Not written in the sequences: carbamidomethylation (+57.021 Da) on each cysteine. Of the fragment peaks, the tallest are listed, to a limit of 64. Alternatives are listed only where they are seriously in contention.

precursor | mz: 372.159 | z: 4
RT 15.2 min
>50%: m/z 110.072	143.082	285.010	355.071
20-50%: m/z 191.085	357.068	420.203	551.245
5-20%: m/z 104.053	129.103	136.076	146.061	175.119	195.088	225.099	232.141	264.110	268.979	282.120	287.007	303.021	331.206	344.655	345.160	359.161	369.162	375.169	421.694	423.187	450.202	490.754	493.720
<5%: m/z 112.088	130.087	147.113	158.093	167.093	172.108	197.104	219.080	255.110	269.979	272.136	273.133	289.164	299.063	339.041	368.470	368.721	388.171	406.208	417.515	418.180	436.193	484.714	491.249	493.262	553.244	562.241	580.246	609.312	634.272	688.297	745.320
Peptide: SMSGHSGPGHMMNR
How sure: 99%
Chemical formula: C57H92N22O19S3 | Bonds covered: 11 of 13 | Organism: Homo sapiens | Measured neutral mass: 1484.607 Da | Residues whose order the peaks leave open: S1-M2, S3-G4
Identified fragments:
ion	m/z
y1+	175.119
y2+	289.164
y3+	420.203
y4+	551.245
y5+	688.297
y5++	344.655
y6+	745.320
y7++	421.694
y8++	450.202
y9++	493.720
y10+++	375.169
y12++	634.272
y12+++	423.187
b2+	219.080
y1-NH3+	158.093
y2-NH3+	272.136
y9-H2O++	484.714
y10-H2O++	553.244
a2+	191.085
int. SGH-H2O	264.110
int. SGH	282.120
immonium M	104.053
immonium H	110.072
immonium R-NH3	112.088

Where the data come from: Species sampled: Homo sapiens. Recorded for this sample: treatment: SP1 motif DNA; method: label-free; digestion: trypsin and LysC. Peptides were produced with trypsin as the protease. Peptide fragmentation: HCD.